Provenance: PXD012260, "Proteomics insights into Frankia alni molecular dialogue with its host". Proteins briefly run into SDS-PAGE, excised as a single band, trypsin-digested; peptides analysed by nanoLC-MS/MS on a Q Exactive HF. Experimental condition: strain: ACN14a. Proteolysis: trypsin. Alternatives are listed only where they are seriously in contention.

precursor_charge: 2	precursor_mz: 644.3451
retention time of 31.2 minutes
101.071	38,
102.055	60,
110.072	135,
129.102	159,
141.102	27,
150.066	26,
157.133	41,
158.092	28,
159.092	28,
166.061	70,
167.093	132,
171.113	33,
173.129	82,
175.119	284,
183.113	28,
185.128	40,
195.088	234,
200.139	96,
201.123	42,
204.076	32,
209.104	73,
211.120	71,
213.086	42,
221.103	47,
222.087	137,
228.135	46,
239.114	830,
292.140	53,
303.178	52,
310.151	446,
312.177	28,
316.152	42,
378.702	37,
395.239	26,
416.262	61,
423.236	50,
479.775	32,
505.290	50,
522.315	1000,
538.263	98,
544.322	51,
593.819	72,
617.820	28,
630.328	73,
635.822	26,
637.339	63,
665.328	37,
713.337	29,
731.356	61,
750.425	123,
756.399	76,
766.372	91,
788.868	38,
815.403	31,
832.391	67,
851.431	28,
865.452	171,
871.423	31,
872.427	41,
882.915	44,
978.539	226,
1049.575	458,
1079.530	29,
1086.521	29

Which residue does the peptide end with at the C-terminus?
Arginine, i.e. R.

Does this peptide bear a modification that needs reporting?
The answer is no.

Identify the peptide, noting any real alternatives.
THALDIDPLHR
P(correct): 99%
Lower-ranked matches: none

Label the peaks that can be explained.
522.315: y4
239.114: b2
1049.575: y9
310.151: b3
175.119: y1
978.539: y8
865.452: y7
110.072: imm(H)
750.425: y6
538.263: b5
766.372: b7
209.104: int. HA
593.819: y10++
211.120: a2
637.339: y5
292.140: b3-H2O
423.236: b4
505.290: y4-NH3
221.103: b2-H2O
213.086: int. DP
157.133: int. AL-CO
185.128: int. AL
158.092: y1-NH3
312.177: y2
395.239: a4

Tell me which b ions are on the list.
b2, b3, b4, b5 and b7.

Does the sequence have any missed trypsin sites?
None.

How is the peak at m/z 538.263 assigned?
For m/z 538.263, the assignment is b5: the first 5 residues (THALD), charge 1+.